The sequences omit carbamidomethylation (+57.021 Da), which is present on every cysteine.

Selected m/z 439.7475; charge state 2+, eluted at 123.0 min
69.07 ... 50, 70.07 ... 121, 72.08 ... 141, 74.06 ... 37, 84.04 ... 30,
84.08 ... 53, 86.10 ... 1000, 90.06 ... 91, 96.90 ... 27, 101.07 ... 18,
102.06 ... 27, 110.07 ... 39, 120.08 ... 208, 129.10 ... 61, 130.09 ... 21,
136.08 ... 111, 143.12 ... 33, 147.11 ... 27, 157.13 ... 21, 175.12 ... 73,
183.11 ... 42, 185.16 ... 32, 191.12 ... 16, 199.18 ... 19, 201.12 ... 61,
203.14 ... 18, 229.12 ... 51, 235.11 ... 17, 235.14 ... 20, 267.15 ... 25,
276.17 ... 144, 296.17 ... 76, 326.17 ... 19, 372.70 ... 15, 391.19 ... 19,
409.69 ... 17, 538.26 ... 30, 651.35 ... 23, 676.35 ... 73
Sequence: unassigned
Observed mass: 877.480 Da

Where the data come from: Material from Phormidium sp. OSCR was analysed. The sample: material: cell pellet; treatment: 13C-bicarbonate (2% 13C); setting: stirred photobioreactor, 16:8 h light:dark. For digestion, trypsin was used. MS/MS on Q Exactive, fragmentation by HCD.